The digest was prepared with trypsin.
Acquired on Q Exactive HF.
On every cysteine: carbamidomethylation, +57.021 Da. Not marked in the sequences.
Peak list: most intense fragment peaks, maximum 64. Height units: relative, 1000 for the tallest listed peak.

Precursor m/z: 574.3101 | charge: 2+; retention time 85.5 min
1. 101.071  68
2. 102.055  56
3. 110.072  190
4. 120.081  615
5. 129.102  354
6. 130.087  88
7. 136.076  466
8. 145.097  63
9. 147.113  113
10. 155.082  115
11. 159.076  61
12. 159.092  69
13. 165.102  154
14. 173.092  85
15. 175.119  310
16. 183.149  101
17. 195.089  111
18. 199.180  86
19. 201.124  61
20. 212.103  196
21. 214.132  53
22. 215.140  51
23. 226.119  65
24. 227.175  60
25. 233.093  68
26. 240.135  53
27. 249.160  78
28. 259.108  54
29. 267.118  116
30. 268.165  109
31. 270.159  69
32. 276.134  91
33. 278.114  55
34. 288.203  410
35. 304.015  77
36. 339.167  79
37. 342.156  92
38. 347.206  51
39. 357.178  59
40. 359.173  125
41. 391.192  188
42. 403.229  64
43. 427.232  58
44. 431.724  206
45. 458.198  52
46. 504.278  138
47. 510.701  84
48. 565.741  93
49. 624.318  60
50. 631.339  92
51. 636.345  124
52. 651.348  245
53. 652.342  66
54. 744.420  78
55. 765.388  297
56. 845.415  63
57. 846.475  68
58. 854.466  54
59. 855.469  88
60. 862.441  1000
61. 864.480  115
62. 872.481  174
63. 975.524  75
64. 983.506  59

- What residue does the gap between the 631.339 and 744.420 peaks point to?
  They sit 113.081 apart, and that matches leucine or isoleucine (L/I) (residue mass 113.084).

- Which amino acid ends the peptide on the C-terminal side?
  R, arginine.

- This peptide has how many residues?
  Residues: 9.

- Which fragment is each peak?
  {"101.071": "imm. Q", "120.081": "imm. F", "175.119": "y1", "259.108": "b2-NH3", "276.134": "b2", "288.203": "y2", "403.229": "y3", "631.339": "y5", "744.420": "y6", "854.466": "y7-H2O", "872.481": "y7", "983.506": "y8-NH3"}

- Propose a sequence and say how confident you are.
  #1 FQQILDDIR, 0.99

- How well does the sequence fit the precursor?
  Using the theoretical m/z of 574.3089, one obtains an error of +2.0 ppm.

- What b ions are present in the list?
  b2.